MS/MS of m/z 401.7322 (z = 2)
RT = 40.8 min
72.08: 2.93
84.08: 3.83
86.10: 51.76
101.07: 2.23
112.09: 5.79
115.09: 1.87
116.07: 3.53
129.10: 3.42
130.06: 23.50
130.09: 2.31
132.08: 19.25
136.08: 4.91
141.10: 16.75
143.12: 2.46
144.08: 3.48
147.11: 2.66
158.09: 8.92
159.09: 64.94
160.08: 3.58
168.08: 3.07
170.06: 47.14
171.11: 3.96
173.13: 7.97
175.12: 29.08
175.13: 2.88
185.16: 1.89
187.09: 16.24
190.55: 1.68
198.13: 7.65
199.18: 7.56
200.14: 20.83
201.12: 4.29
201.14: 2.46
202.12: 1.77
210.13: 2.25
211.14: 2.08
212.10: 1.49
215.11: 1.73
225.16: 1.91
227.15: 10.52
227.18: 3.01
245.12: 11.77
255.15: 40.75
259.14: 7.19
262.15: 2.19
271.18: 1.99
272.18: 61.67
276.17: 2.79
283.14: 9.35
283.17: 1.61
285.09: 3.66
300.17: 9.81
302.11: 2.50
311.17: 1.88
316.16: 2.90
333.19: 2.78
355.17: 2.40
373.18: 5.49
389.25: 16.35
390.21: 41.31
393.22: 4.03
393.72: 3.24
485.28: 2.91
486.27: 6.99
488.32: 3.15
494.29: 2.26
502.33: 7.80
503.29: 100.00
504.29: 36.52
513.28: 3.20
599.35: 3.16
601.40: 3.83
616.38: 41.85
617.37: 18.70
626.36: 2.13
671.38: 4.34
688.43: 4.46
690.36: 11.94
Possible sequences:
  WLLGASR [firm]
Elemental formula: C37H59N11O9 | Theoretical neutral mass: 801.4497 Da | Precursor error: +0.2 ppm | Intensity explained: 53% | Bond coverage: 6 of 6 | Precursor neutral mass: 801.450 Da
Peak identities: 86.10 immonium L/I, 112.09 immonium R-NH3, 143.12 int(LG-CO), 158.09 y1-NH3, 159.09 immonium W, 171.11 int(LG), 175.12 y1, 199.18 int(LL-CO), 227.18 int(LL), 245.12 y2-NH3, 262.15 y2, 272.18 a2, 300.17 b2, 316.16 y3-NH3, 333.19 y3, 373.18 y4-NH3, 390.21 y4, 393.22 prec-NH3 2+, 485.28 y5-H2O, 486.27 y5-NH3, 503.29 y5, 599.35 y6-NH3, 616.38 y6

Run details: The sample was prepared from Arabidopsis thaliana. Recorded for this sample: material: seedlings; time: 1 week old; genotype: wild type; treatment: GFP-Trap pull-down; extract: GFP-Trap immunoprecipitate, on-bead digest. Protein cleavage by trypsin. The fragmentation method was HCD, and the measurements were made on Orbitrap Eclipse.